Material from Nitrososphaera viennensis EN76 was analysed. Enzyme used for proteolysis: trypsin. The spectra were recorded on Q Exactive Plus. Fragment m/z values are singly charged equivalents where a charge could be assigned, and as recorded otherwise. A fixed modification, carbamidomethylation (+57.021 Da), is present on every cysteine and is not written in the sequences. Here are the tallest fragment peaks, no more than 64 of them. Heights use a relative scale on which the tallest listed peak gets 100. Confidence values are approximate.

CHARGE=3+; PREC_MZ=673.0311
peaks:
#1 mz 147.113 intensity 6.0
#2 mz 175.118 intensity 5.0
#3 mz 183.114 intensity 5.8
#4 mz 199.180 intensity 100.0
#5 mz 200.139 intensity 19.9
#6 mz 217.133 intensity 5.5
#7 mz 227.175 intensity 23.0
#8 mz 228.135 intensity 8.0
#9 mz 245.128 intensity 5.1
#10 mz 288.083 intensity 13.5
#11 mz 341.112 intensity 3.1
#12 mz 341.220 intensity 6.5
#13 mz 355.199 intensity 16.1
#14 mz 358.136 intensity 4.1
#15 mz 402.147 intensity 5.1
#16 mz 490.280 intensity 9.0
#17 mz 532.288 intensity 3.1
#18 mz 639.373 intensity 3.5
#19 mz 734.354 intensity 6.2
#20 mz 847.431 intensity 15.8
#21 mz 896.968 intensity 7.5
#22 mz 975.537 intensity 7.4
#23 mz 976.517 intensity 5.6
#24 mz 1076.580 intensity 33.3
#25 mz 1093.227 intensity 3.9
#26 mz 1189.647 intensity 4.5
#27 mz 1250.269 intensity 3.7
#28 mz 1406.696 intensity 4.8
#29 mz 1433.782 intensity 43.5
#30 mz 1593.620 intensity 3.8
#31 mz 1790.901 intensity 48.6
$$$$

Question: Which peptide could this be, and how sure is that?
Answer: {"LIAGNDPFITKLEDMLAR": "near certain, 99%"}

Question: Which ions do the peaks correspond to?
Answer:
- y1, 175.118
- a2, 199.180
- PF-CO internal, 217.133
- b2, 227.175
- PF internal, 245.128
- AGND internal, 358.136
- y4, 490.280
- y6, 734.354
- y7, 847.431
- y8, 975.537
- y9, 1076.580
- y10, 1189.647
- y12, 1433.782
- y16, 1790.901

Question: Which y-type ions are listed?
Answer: y1, y4, y6, y7, y8, y9, y10, y12 and y16.

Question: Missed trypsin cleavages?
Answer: 1 in total, after K11.

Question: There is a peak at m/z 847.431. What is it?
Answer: The signal at m/z 847.431 is annotated y7: the last 7 residues (LEDMLAR), charge 1+.

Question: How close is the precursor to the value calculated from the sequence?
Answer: The calculated m/z equals 673.0311; accordingly, the error equals 0.0 ppm.